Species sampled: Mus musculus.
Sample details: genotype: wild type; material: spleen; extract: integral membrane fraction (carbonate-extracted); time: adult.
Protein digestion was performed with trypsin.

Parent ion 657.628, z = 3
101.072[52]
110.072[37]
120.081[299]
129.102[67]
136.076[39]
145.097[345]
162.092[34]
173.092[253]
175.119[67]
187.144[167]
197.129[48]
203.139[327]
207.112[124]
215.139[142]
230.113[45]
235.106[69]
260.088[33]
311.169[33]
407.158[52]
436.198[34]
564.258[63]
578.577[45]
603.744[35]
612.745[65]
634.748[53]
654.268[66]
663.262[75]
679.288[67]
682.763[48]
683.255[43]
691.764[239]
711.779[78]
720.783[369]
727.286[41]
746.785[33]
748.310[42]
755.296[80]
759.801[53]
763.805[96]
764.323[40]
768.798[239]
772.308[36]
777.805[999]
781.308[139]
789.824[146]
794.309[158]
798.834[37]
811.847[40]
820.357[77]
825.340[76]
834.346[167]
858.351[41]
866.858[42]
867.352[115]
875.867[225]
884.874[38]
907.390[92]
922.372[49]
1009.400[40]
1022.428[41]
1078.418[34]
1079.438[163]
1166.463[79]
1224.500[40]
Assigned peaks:
203.14,y2
173.09,b2
230.11,b3
922.37,b9
1009.40,b10
1224.50,b12
612.75,b12²⁺
663.26,b13²⁺
720.78,b14²⁺
777.81,b15²⁺
834.35,b16²⁺
884.87,b17²⁺
1078.42,b11-H2O
603.74,b12-H2O²⁺
654.27,b13-H2O²⁺
711.78,b14-H2O²⁺
768.80,b15-H2O²⁺
825.34,b16-H2O²⁺
875.87,b17-H2O²⁺
145.10,a2
187.14,internal IT-CO
197.13,internal IT-H2O
215.14,internal IT
101.07,Imm-Q
110.07,Imm-H
Best hit: TAGSSEDHHSSQTDNITLA
Confidence: 99%
Alternative assignments: -
Modified residues: none; Molecular formula: C78H123N25O35; Calculated monoisotopic mass: 1969.8613 Da; Matched intensity: 57%; Backbone bonds with an ion: 10 of 18; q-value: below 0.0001; Source protein: P2Y purinoceptor 13 (P2ry13, Q9D8I2); Protein positions: 319-337; Protein's organism: Mus musculus; Stretches of unproven order: T1-A2, S4-H9, S11-Q12, L18-A19
Apparently also in the isolation window: FSGDLDDQTC(+57.02)R (2+), giving y1 175.12, b2 235.11, b4 407.16, y3 436.20, y4 564.26, y6 794.31, y7 907.39, y9 1079.44